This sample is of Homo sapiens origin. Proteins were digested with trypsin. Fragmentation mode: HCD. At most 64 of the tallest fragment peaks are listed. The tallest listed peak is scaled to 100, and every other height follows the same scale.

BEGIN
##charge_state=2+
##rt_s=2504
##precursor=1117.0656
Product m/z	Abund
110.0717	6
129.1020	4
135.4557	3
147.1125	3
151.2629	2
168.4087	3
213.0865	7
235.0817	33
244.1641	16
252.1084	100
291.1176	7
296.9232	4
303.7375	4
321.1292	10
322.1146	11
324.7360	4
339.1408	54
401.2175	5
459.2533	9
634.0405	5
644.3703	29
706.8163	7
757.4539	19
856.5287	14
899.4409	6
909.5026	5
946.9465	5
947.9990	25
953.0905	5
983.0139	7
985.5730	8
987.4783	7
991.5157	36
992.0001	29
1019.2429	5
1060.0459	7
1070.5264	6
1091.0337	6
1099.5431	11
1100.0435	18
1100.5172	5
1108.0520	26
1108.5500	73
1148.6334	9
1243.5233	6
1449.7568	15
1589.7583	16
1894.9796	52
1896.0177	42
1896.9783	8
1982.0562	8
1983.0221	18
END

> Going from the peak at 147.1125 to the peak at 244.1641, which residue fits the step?
The match is proline (P): gap 97.0516, residue mass 97.0528.

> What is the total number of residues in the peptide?
20 residues.

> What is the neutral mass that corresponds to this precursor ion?
2232.117 Da, calculated as (m/z − 1.00728) × 2.

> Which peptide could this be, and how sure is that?
  NHSPSFNSTIYEVIGKSQPK - confident

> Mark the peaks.
H immonium at 110.07, y1-H2O at 129.10, y1 at 147.11, b2-NH3 at 235.08, y2 at 244.16, b2 at 252.11, b3-H2O at 321.13, b3-NH3 at 322.11, b3 at 339.14, y4 at 459.25, y6 at 644.37, y7 at 757.45, y8 at 856.53, y17 2+ at 948.00, y18-NH3 2+ at 983.01, y9 at 985.57, y18 2+ at 991.52, y19 2+ at 1060.05, precursor-H2O 2+ at 1108.05, precursor-NH3 2+ at 1108.55, y10 at 1148.63, b14 at 1589.76, y17 at 1894.98

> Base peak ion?
m/z 252.1084 is b2: the first 2 residues (NH), charge 1+.